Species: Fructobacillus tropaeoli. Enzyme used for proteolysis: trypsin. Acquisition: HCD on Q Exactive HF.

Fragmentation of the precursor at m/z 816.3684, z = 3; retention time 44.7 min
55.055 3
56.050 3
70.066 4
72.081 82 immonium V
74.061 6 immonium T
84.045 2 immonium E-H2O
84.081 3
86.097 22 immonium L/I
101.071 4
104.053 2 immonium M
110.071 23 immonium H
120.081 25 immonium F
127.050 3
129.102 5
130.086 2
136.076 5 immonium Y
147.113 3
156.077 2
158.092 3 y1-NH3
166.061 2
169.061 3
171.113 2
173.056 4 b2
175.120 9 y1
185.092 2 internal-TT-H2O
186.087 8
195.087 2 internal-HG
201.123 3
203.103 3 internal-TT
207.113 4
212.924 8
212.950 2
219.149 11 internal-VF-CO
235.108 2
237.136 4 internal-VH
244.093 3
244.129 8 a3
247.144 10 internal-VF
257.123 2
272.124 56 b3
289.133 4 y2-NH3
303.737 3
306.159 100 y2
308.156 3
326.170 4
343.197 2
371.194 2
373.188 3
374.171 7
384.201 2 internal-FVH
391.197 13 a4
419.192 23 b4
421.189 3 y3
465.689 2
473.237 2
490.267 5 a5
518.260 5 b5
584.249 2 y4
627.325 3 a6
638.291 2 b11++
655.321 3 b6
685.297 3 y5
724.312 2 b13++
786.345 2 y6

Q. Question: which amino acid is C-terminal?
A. It is arginine (R).

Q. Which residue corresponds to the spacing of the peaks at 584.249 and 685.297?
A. The residue matching the gap of 101.048 is threonine (T), residue mass 101.048.

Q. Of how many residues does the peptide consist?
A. Residue count: 21.

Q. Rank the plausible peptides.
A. GDVFVHGYREDGDITTTYDMR (0.99)